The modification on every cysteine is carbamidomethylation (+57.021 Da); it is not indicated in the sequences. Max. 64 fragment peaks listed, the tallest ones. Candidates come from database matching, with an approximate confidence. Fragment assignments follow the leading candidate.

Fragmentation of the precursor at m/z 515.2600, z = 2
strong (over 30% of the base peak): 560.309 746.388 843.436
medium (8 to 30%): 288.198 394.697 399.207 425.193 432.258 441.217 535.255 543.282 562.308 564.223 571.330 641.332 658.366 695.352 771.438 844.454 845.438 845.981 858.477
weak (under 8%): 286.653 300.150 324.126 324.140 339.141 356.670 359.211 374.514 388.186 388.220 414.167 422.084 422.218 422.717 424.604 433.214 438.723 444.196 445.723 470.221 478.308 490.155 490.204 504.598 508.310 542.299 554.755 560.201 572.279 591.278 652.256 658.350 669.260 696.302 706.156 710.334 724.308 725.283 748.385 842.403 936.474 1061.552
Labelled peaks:
y5	560.309
y6	746.388
y7	843.436
y5-NH3	543.282
y4	432.258
y2	288.198
b6-H2O	724.308
b6-NH3	725.283
y5-H2O	542.299
y7++	422.218
b3	470.221
Best match: WPWQGSLR, 99%
Modified residues: none
Molecular formula: C49H68N14O11
Monoisotopic mass: 1028.5192 Da
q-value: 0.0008
Precursor neutral mass: 1028.505 Da
Stretches of unproven order: G5-S6, L7-R8

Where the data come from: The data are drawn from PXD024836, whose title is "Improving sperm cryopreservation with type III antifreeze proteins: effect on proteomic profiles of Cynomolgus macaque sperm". The sample: organism: Macaca fascicularis; material: sperm. Protease: trypsin. Measured on timsTOF Pro.